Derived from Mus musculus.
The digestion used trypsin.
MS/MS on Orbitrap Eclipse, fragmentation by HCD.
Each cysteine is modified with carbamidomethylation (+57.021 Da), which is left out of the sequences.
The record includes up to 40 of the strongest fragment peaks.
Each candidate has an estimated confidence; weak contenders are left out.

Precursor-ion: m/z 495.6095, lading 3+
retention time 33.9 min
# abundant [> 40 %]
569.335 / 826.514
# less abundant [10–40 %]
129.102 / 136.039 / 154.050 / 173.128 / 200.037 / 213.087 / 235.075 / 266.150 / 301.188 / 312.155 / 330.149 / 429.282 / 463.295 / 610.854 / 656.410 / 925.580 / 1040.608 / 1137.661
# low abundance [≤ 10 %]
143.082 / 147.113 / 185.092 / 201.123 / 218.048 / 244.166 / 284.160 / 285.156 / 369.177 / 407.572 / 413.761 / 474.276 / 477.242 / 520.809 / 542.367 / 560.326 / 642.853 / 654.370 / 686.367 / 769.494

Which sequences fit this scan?
ISM[Oxidation]PDVGLNLKGPK
Est. probability: 99%

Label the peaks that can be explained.
mz,ion
569.335,y11^2
826.514,y8
1137.661,y11
213.087,internal PD
925.580,y9
301.188,y3
656.410,y6
463.295,y9^2
1040.608,y10
129.102,y1-H2O
235.075,internal SM[Oxidation]
429.282,y4
173.128,a2
610.854,y12-CH4SO^2
312.155,internal PDV
330.149,b3-H2O
201.123,b2
654.370,y13-CH4SO^2
542.367,y5
185.092,internal PD-CO
769.494,y7
520.809,y10^2
244.166,y2
285.156,internal GLN
413.761,y8^2
686.367,y13^2
642.853,y12^2
560.326,y11-H2O^2
284.160,y3-NH3
369.177,internal PDVG
474.276,parent-CH4SO^3
147.113,y1

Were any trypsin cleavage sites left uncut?
The count is 1, after K11.

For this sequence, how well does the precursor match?
The theoretical m/z is 495.6096, which gives an error of -0.1 ppm.

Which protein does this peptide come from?
AHNAK nucleoprotein (Ahnak, E9Q616), residues 1698 to 1711.

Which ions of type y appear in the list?
y1, y2, y3, y4, y5, y6, y7, y8, y9, y10, y11, y12 and y13.